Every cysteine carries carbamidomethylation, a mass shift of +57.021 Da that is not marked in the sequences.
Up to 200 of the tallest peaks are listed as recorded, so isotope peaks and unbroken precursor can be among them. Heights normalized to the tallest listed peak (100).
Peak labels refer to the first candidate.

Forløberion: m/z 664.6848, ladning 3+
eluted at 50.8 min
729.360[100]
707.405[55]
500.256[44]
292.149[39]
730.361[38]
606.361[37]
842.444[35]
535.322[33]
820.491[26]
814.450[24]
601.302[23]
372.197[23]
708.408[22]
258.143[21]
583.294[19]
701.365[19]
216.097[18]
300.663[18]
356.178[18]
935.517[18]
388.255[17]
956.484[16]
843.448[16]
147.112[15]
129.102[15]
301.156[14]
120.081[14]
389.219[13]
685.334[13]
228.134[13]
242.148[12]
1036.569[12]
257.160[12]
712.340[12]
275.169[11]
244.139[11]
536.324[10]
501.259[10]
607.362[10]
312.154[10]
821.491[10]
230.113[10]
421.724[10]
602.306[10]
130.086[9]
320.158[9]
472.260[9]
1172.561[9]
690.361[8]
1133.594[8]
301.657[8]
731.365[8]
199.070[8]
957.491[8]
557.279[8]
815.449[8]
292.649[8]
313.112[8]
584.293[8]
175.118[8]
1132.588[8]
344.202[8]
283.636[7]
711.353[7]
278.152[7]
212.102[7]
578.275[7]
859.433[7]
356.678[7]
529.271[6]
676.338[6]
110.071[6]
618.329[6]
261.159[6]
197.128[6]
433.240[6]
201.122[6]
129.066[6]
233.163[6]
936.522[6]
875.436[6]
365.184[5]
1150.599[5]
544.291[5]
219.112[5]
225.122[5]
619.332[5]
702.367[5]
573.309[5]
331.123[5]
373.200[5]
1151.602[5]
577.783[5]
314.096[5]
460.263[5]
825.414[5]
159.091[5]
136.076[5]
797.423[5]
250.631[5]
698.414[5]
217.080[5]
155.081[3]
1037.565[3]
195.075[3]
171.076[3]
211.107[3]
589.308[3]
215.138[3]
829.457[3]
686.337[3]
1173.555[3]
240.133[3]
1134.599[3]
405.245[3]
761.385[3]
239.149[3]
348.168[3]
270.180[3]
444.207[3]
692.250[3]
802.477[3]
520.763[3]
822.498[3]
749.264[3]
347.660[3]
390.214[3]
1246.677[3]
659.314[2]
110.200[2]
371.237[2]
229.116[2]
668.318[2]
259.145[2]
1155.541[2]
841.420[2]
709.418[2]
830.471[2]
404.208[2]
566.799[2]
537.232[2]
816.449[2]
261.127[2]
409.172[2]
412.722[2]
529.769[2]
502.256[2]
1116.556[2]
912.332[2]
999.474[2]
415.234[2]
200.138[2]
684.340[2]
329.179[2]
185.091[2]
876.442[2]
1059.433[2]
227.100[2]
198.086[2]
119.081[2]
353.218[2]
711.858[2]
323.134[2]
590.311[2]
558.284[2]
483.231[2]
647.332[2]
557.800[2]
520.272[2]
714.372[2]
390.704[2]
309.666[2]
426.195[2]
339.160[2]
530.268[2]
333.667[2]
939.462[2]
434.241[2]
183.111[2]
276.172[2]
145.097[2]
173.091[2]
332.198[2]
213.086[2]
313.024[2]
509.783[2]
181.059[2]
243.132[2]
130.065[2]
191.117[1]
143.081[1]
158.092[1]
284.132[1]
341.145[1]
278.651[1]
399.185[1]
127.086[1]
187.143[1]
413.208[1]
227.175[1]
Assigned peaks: 147.112 y1 | 275.169 y2 | 388.255 y3 | 535.322 y4 | 606.361 y5 | 707.405 y6 | 820.491 y7 | 935.517 y8 | 1036.569 y9 | 1150.599 y10 | 244.139 b2 | 372.197 b3 | 500.256 b4 | 250.631 b4(2+) | 601.302 b5 | 301.156 b5(2+) | 729.360 b6 | 365.184 b6(2+) | 842.444 b7 | 421.724 b7(2+) | 956.484 b8 | 529.271 b9(2+) | 1172.561 b10 | 129.102 y1-18 | 130.086 y1-17 | 257.160 y2-18 | 258.143 y2-17 | 802.477 y7-18 | 509.783 y9-18(2+) | 1132.588 y10-18 | 566.799 y10-18(2+) | 483.231 b4-17 | 583.294 b5-18 | 292.149 b5-18(2+) | 711.353 b6-18 | 712.340 b6-17 | 356.178 b6-18(2+) | 825.414 b7-17 | 412.722 b7-18(2+) | 413.208 b7-17(2+) | 939.462 b8-17 | 520.763 b9-17(2+) | 1155.541 b10-17 | 577.783 b10-18(2+) | 578.275 b10-17(2+) | 685.334 b12-17(2+) | 344.202 a3 | 472.260 a4 | 573.309 a5 | 701.365 a6 | 814.450 a7 | 145.097 internal TA-28 | 155.081 internal TA-18 | 173.091 internal TA | 187.143 internal LT-28 | 191.117 internal AF-28 | 197.128 internal LT-18 | 198.086 internal SQ-18 | 199.070 internal TD-18 | 200.138 internal LN-28 | 201.122 internal DL-28 | 212.102 internal QT-18 | 215.138 internal LT | 216.097 internal SQ | 217.080 internal TD | 219.112 internal AF | 228.134 internal LN | 229.116 internal DL | 230.113 internal QT | 233.163 internal FL-28 | 242.148 internal QL | 261.159 internal FL | 313.112 internal NTD-18 | 320.158 internal TAF | 329.179 internal LNT | 331.123 internal NTD | 332.198 internal AFL | 389.219 internal FLQ | 433.240 internal LTAF | 444.207 internal LNTD | 120.081 F immonium | 259.145 y2-17 13C | 276.172 y2 13C | 292.649 b5-18(2+) 13C | 301.657 b5(2+) 13C | 356.678 b6-18(2+) 13C | 373.200 b3 13C | 434.241 internal LTAF 13C | 501.259 b4 13C | 529.769 b9(2+) 13C | 530.268 b9(2+) 13C2 | 536.324 y4 13C | 584.293 b5-18 13C | 602.306 b5 13C | 607.362 y5 13C | 702.367 a6 13C | 708.408 y6 13C | 709.418 y6 13C2 | 730.361 b6 13C | 731.365 b6 13C2 | 815.449 a7 13C | 816.449 a7 13C2 | 821.491 y7 13C | 822.498 y7 13C2 | 843.448 b7 13C | 936.522 y8 13C | 957.491 b8 13C | 1037.565 y9 13C | 1133.594 y10-18 13C | 1134.599 y10-18 13C2 | 1151.602 y10 13C | 1173.555 b10 13C
Best match: RSQQTQLNTDLTAFLQK
Posterior probability: 0.99
Other contenders: none
Molecular formula: C85H142N26O29
Calculated monoisotopic mass: 1991.0436 Da
Precursor mass error: -5.5 ppm
Intensity explained: 81%
Protein: RWD domain-containing protein 2B (RWDD2B, P57060)
Location: 127-143
Protein's organism: Homo sapiens
Neutral mass: 1991.033 Da

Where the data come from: Sample species: Homo sapiens. The experiment used HCD for fragmentation.